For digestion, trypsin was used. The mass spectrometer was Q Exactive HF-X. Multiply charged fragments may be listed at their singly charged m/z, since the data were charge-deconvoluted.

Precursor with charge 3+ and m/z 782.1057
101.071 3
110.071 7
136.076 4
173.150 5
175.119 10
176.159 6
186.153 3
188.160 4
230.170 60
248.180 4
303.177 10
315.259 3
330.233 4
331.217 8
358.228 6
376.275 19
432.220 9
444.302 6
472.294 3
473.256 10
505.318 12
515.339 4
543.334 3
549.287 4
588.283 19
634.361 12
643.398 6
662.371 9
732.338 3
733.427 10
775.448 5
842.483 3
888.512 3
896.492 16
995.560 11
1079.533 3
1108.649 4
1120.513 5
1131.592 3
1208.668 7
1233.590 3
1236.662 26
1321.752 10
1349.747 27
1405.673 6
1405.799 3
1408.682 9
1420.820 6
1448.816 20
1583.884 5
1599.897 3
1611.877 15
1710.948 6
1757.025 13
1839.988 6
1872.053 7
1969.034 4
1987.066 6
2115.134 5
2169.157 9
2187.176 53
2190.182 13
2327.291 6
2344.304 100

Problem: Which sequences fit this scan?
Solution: [TMT6plex]-QDDGSFK[TMT6plex]IVYVEEK[TMT6plex] 0.99

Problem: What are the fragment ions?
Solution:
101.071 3 imm. Q
110.071 7 none
136.076 4 imm. Y
173.150 5 none
175.119 10 none
176.159 6 none
186.153 3 none
188.160 4 none
230.170 60 tag ion
248.180 4 none
303.177 10 none
315.259 3 none
330.233 4 a1+
331.217 8 none
358.228 6 b1+
376.275 19 y1+
432.220 9 none
444.302 6 none
472.294 3 none
473.256 10 b2+
505.318 12 y2+
515.339 4 none
543.334 3 none
549.287 4 none
588.283 19 b3+
634.361 12 y3+
643.398 6 none
662.371 9 none
732.338 3 b5+
733.427 10 y4+
775.448 5 none
842.483 3 none
888.512 3 none
896.492 16 y5+
995.560 11 y6+
1079.533 3 none
1108.649 4 y7+
1120.513 5 none
1131.592 3 none
1208.668 7 a7+
1233.590 3 none
1236.662 26 b7+
1321.752 10 a8+
1349.747 27 b8+
1405.673 6 none
1405.799 3 none
1408.682 9 none
1420.820 6 a9+
1448.816 20 b9+
1583.884 5 a10+
1599.897 3 none
1611.877 15 b10+
1710.948 6 b11+
1757.025 13 y11+
1839.988 6 b12+
1872.053 7 y12+
1969.034 4 b13+
1987.066 6 y13+
2115.134 5 none
2169.157 9 none
2187.176 53 none
2190.182 13 none
2327.291 6 none
2344.304 100 precursor+